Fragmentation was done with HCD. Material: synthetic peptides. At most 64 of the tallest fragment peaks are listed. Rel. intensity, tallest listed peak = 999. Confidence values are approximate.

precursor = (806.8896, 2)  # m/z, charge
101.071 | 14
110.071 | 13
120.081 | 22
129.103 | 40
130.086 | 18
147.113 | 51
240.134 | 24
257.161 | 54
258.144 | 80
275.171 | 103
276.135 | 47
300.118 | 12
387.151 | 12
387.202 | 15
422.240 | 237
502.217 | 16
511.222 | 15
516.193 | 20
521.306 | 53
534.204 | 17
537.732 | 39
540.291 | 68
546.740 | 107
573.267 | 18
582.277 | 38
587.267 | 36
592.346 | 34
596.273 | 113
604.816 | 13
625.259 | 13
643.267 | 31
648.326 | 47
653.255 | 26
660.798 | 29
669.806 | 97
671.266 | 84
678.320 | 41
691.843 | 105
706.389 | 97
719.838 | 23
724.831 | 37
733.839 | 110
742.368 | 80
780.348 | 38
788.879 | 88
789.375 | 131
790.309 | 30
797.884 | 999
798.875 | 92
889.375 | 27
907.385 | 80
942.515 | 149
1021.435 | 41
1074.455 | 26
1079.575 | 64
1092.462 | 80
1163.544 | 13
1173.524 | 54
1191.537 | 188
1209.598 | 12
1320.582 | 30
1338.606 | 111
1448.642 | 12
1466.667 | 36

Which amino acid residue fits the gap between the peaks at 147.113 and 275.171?
The peaks are 128.058 apart, matching glutamine (Q) with residue mass 128.059.

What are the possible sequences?
* ETSSEHHVNAVFQK - 99%

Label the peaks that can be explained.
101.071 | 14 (imm(Q))
110.071 | 13 (imm(H))
120.081 | 22 (imm(F))
129.103 | 40 (y1-H2O)
130.086 | 18 (y1-NH3)
147.113 | 51 (y1)
240.134 | 24 (?)
257.161 | 54 (y2-H2O)
258.144 | 80 (y2-NH3)
275.171 | 103 (y2)
276.135 | 47 (FQ internal)
300.118 | 12 (b3-H2O)
387.151 | 12 (b4-H2O)
387.202 | 15 (?)
422.240 | 237 (y3)
502.217 | 16 (b9-H2O²⁺)
511.222 | 15 (b9²⁺)
516.193 | 20 (b5-H2O)
521.306 | 53 (y4)
534.204 | 17 (b5)
537.732 | 39 (b10-H2O²⁺)
540.291 | 68 (y9²⁺)
546.740 | 107 (b10²⁺)
573.267 | 18 (?)
582.277 | 38 (?)
587.267 | 36 (b11-H2O²⁺)
592.346 | 34 (y5)
596.273 | 113 (b11²⁺)
604.816 | 13 (y10²⁺)
625.259 | 13 (?)
643.267 | 31 (a6)
648.326 | 47 (y11²⁺)
653.255 | 26 (b6-H2O)
660.798 | 29 (b12-H2O²⁺)
669.806 | 97 (b12²⁺)
671.266 | 84 (b6)
678.320 | 41 (?)
691.843 | 105 (y12²⁺)
706.389 | 97 (y6)
719.838 | 23 (?)
724.831 | 37 (b13-H2O²⁺)
733.839 | 110 (b13²⁺)
742.368 | 80 (y13²⁺)
780.348 | 38 (?)
788.879 | 88 (?)
789.375 | 131 (?)
790.309 | 30 (b7-H2O)
797.884 | 999 (p-H2O²⁺)
798.875 | 92 (?)
889.375 | 27 (b8-H2O)
907.385 | 80 (b8)
942.515 | 149 (y8)
1021.435 | 41 (b9)
1074.455 | 26 (b10-H2O)
1079.575 | 64 (y9)
1092.462 | 80 (b10)
1163.544 | 13 (a11)
1173.524 | 54 (b11-H2O)
1191.537 | 188 (b11)
1209.598 | 12 (?)
1320.582 | 30 (?)
1338.606 | 111 (b12)
1448.642 | 12 (b13-H2O)
1466.667 | 36 (b13)

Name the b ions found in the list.
b5, b6, b8, b9, b10, b11, b12 and b13.

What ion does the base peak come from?
m/z 797.884 is p-H2O²⁺: the whole peptide after loss of water.

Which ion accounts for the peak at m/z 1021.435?
The ion observed at m/z 1021.435 is b9. It represents the first 9 residues (ETSSEHHVN), charge 1+.